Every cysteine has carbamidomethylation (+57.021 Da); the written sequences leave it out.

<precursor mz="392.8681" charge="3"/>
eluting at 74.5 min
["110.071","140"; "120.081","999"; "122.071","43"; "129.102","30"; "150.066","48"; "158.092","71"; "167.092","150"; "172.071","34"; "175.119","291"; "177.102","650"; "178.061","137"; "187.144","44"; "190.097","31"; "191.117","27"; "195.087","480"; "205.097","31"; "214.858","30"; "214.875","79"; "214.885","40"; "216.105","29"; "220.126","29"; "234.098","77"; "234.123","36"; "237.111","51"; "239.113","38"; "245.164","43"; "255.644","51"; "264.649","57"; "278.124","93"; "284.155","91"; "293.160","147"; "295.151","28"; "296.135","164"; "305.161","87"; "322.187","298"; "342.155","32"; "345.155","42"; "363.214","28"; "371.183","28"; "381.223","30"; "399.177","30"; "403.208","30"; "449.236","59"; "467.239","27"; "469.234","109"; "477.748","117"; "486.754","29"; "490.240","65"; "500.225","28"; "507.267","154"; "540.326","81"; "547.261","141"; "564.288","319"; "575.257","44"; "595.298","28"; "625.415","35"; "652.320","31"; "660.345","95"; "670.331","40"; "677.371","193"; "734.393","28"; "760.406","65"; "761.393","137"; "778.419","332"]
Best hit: GFGHTLGNAFR [confident, 99%]
Mods: none; Calculated monoisotopic mass: 1175.5836 Da; Mass error: -0.9 ppm; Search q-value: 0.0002; Measured neutral mass: 1175.582 Da
Ions assigned: 110.071 (imm H), 120.081 (imm F), 158.092 (y1-NH3), 167.092 (internal GH-CO), 172.071 (internal GN), 175.119 (y1), 177.102 (a2), 195.087 (internal GH), 205.097 (b2), 234.123 (a3), 239.113 (internal HT), 278.124 (internal GHT-H2O), 296.135 (internal GHT), 305.161 (y2-NH3), 322.187 (y2), 342.155 (internal FGH), 371.183 (a4), 399.177 (b4), 449.236 (y8-H2O++), 477.748 (y9-H2O++), 486.754 (y9++), 490.240 (y4-NH3), 500.225 (b5), 507.267 (y4), 547.261 (y5-NH3), 564.288 (y5), 595.298 (b6-H2O), 652.320 (b7-H2O), 660.345 (y6-NH3), 670.331 (b7), 677.371 (y6), 760.406 (y7-H2O), 761.393 (y7-NH3), 778.419 (y7)

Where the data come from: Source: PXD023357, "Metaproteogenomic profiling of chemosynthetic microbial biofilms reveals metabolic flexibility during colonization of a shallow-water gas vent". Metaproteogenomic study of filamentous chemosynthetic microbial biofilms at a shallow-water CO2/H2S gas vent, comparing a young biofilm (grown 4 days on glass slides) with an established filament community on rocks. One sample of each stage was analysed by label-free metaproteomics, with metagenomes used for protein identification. Experimental condition: organism: microbial mat metagenome (Epsilon- and Gammaproteobacteria); material: filamentous microbial biofilm; setting: shallow-water marine gas vent, about 3 m depth; extract: total protein, Laemmli buffer and urea, in-gel trypsin digest; method: label-free nanoLC-MS/MS, C18, Q Exactive HF, data-dependent acquisition. The protease here was trypsin.